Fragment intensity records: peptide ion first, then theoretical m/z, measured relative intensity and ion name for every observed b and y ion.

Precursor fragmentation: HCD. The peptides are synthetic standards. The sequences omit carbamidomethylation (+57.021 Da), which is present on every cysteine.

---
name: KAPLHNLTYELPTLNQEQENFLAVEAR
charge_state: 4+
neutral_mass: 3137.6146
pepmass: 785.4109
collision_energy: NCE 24
moz: [175.119, 200.139, 246.156, 329.698, 331.193, 375.199, 387.735, 403.232, 438.259, 460.253, 474.267, 519.790, 545.304, 547.335, 569.314, 584.311, 588.804, 612.000, 640.854, 655.014, 658.388, 689.380, 697.701, 717.355, 739.904, 740.715, 774.376, 778.729, 796.446, 805.457, 827.752, 853.467, 865.446, 875.510, 889.126, 917.497, 919.500, 929.968, 982.018, 986.510, 1038.573, 1046.047, 1048.542, 1110.568, 1167.616, 1176.601, 1241.124, 1280.700, 1297.666, 1305.643, 1333.185, 1433.702]
abundance: [5, 2, 18, 3, 2, 43, 5, 1, 7, 1, 34, 7, 74, 1, 4, 43, 5, 8, 100, 7, 56, 7, 1, 3, 20, 4, 3, 3, 20, 20, 10, 14, 2, 3, 2, 15, 28, 21, 14, 2, 2, 6, 21, 6, 13, 16, 10, 17, 2, 7, 4, 2]
ann: ["y1", "b2", "y2", "y6++", "b6++", "y3", "b7++", "y7++", "b8++", "y8++", "y4", "b9++", "y5", "b5", "b15+++", "b10++", "y10++", "b16+++", "b11++", "b17+++", "y6", "b12++", "b18+++", "y12++", "b13++", "b19+++", "y13++", "b20+++", "b14++", "y7", "b21+++", "b15++", "b22+++", "b8", "b23+++", "b16++", "y8", "y16++", "b17++", "y17++", "b9", "b18++", "y9", "b19++", "b10", "y10", "b21++", "b11", "b22++", "y11", "b23++", "y12"]

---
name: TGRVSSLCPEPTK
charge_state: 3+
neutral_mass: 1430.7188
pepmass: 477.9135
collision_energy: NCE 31
moz: [147.113, 248.160, 286.158, 294.659, 315.178, 345.213, 351.201, 366.173, 414.246, 466.231, 474.256, 501.278, 571.309, 588.310, 643.314, 665.843, 701.394, 731.339, 844.423, 861.425]
abundance: [10, 5, 17, 1, 2, 75, 5, 10, 2, 1, 6, 5, 100, 37, 1, 2, 72, 21, 2, 8]
ann: ["y1", "y2", "y5++", "b6++", "b3", "y3", "b7++", "y6++", "b4", "y8++", "y4", "b5", "y5", "b6", "b12++", "y12++", "b7", "y6", "y7", "b8"]

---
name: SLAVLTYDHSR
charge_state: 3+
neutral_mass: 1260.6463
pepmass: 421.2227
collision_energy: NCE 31
moz: [175.119, 200.109, 201.123, 257.622, 262.151, 272.160, 339.154, 389.678, 399.210, 446.220, 495.754, 514.237, 531.272, 677.300, 778.348, 891.432, 990.500]
abundance: [12, 4, 65, 3, 13, 17, 17, 37, 86, 28, 3, 39, 3, 65, 100, 55, 1]
ann: ["y1", "y3++", "b2", "y4++", "y2", "b3", "y5++", "y6++", "y3", "y7++", "y8++", "y4", "y9++", "y5", "y6", "y7", "y8"]